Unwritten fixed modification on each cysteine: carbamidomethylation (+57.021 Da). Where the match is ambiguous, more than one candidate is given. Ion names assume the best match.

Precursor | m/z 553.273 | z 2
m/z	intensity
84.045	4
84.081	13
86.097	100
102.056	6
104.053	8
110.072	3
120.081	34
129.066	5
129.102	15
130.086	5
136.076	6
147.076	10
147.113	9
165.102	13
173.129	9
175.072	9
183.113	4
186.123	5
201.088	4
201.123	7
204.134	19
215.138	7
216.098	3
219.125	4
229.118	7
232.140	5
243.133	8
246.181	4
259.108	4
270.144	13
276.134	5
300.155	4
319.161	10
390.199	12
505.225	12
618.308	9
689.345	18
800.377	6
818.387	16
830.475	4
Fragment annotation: 147.11 (y1), 204.13 (y2), 319.16 (y3), 390.20 (y4), 505.23 (y5), 618.31 (y6), 689.35 (y7), 818.39 (y8), 175.07 (b2), 129.10 (y1-H2O), 130.09 (y1-NH3), 186.12 (y2-H2O), 800.38 (y8-H2O), 270.14 (b3-H2O), 147.08 (a2), 173.13 (internal SI-CO), 183.11 (internal SI-H2O), 201.09 (internal EA), 201.12 (internal SI), 215.14 (internal IE-CO), 229.12 (internal LD), 243.13 (internal IE), 300.16 (internal ALD), 84.05 (immonium E-H2O), 84.08 (immonium K-NH3), 86.10 (immonium L/I), 102.06 (immonium E)
Ranking:
1. SSIEALDADGK: very high
Elemental formula: C45H76N12O20
Matched intensity: 78%

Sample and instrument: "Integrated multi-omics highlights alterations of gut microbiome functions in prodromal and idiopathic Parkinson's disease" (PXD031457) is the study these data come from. Sample details: organism: human gut metagenome; material: feces. Enzyme: trypsin. Spectrometer: Q Exactive HF.